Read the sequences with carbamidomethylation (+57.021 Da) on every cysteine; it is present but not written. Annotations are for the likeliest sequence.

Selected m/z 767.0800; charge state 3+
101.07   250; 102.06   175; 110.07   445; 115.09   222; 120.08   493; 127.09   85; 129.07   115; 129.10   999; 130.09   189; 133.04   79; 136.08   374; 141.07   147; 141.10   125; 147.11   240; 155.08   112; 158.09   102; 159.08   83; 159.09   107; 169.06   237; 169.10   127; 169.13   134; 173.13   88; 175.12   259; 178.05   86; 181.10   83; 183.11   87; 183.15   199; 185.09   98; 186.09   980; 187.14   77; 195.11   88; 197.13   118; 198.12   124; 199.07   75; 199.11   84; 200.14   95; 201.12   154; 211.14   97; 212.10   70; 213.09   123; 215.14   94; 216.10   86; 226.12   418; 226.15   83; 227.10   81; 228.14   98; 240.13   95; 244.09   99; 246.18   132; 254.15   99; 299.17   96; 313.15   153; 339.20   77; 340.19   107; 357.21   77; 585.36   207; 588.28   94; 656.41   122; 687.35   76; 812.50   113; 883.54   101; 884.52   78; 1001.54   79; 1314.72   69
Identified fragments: y1 +K = 147.11 | y2 +V = 246.18 | y5 +PLQ[Deamidated] = 585.36 | y6 +A = 656.41 | y8 +GV = 812.50 | y9 +A = 883.54 | y13 = 1314.72 | b2 +AN = 186.09 | b3 +L = 299.17 | y1-H2O = 129.10 | y1-NH3 = 130.09 | y3-H2O = 357.21 | b2-NH3 = 169.06 | a2 = 158.09 | internal AGV = 228.14 | internal PQS = 313.15 | internal LPQ = 339.20 | internal PLQ[Deamidated] = 340.19 | internal PQSFQ = 588.28 | internal PQSFQV = 687.35 | imm Q = 101.07 | imm F = 120.08
Suggested sequence: ANLPQSFQVDTSKAGVAPLQ[Deamidated]VK
Conf.: 90%
Other possibilities: n/a
Formula: C102H167N27O33
Matched intensity: 47%
Bond coverage: 9 of 21
From protein: Filamin-A (FLNA, P21333)
Organism: Homo sapiens
Observed mass: 2298.218 Da
Order taken from the database: A1-N2, P4-V9, D10-K13, G15-V16, P18-Q20

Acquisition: In terms of species, the sample is from Homo sapiens. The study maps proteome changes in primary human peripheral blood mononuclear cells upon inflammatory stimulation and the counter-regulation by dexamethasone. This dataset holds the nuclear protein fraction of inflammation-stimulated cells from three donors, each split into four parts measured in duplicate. The sample: material: peripheral blood mononuclear cells; treatment: inflammatory stimulation; extract: nuclear proteins; method: Q Exactive LC-MS/MS. Peptides were produced with trypsin as the protease. These are HCD spectra.